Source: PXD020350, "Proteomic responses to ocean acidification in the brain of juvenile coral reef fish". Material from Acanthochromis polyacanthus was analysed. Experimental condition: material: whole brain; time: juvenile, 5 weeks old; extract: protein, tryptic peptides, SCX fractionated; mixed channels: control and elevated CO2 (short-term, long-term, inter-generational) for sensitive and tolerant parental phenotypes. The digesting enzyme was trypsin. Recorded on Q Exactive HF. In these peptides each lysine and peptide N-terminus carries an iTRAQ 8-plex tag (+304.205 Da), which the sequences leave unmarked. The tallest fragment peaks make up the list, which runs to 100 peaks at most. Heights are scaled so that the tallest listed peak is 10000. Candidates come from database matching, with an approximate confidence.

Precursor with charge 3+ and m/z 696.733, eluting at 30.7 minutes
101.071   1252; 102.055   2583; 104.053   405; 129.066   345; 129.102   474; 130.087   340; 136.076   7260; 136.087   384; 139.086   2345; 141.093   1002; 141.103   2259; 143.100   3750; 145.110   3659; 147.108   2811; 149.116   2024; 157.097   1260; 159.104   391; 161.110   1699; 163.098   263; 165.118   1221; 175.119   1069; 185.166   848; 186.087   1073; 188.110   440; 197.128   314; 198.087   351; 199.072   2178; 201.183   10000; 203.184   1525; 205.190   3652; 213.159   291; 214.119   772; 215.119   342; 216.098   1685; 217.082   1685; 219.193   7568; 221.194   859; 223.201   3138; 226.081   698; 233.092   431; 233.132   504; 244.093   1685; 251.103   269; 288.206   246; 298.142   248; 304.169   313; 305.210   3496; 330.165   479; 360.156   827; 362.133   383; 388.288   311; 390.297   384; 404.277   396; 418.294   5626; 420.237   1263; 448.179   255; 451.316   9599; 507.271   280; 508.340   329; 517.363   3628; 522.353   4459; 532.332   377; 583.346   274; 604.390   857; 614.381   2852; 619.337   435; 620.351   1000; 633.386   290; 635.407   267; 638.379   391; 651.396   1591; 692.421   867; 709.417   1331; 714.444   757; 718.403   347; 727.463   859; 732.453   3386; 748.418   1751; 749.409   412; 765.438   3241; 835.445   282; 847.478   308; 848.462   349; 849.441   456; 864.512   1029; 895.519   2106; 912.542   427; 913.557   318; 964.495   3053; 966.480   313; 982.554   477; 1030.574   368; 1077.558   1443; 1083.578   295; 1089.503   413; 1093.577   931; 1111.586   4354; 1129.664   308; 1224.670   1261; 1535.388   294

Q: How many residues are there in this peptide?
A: 13 residues in total.

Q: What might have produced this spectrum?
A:
1) IVSQYSELVNEAK (prob. 0.99)

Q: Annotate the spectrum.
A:
* 101.071 = imm. Q
* 102.055 = imm. E
* 136.076 = imm. Y
* 305.210 = whole tag
* 330.165 = int. SEL
* 390.297 = a1
* 418.294 = b1
* 451.316 = y1
* 517.363 = b2
* 522.353 = y2
* 604.390 = b3
* 633.386 = y3-H2O
* 651.396 = y3
* 714.444 = b4-H2O
* 732.453 = b4
* 748.418 = y4-NH3
* 765.438 = y4
* 847.478 = y5-NH3
* 864.512 = y5
* 895.519 = b5
* 982.554 = b6
* 1093.577 = b7-H2O
* 1111.586 = b7
* 1224.670 = b8

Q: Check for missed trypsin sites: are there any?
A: No.

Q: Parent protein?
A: MICOS complex subunit MIC60 (A0A3Q1G0K2), residues 368 to 380 (other genes whose proteins hold it: 2).